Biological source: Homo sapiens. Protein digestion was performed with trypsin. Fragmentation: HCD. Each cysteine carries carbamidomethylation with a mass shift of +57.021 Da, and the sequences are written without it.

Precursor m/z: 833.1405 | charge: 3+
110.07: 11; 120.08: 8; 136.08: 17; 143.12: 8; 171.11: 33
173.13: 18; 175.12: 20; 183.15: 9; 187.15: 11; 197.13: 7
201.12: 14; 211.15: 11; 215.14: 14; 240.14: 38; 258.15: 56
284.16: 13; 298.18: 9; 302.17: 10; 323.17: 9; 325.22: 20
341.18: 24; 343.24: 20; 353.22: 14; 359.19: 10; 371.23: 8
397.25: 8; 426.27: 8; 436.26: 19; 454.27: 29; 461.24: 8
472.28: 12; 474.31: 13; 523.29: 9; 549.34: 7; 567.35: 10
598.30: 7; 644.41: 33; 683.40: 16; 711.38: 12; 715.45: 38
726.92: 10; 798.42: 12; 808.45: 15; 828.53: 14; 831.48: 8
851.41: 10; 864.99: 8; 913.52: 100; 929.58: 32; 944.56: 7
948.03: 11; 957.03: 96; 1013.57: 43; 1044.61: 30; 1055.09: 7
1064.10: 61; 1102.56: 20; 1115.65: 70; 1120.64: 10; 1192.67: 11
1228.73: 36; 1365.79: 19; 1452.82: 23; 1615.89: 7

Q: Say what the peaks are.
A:
175.12 y1
474.31 y4
644.41 y6
715.45 y7
828.53 y8
929.58 y9
1044.61 y10
1115.65 y11
1228.73 y12
1365.79 y13
683.40 y13 2+
1452.82 y14
726.92 y14 2+
1615.89 y15
808.45 y15 2+
864.99 y16 2+
913.52 y17 2+
957.03 y18 2+
1013.57 y19 2+
1064.10 y20 2+
1120.64 y21 2+
1192.67 y23 2+
171.11 b2
258.15 b3
371.23 b4
472.28 b5
948.03 y18-H2O 2+
1055.09 y20-H2O 2+
240.14 b3-H2O
353.22 b4-H2O
454.27 b5-H2O
567.35 b6-H2O
143.12 a2
343.24 a4
173.13 int. SL-CO
183.15 int. PL-CO
187.15 int. LT-CO
197.13 int. LT-H2O
201.12 int. SL
211.15 int. PL
215.14 int. LT
284.16 int. SLT-H2O
298.18 int. LSP
302.17 int. SLT
359.19 int. GSLT
461.24 int. SPLY
598.30 int. PLYSH
711.38 int. PLYSHL
110.07 immonium H
136.08 immonium Y

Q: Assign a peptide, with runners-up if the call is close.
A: LGSLTLSPLYSHLADTLAGLSVLR, 0.99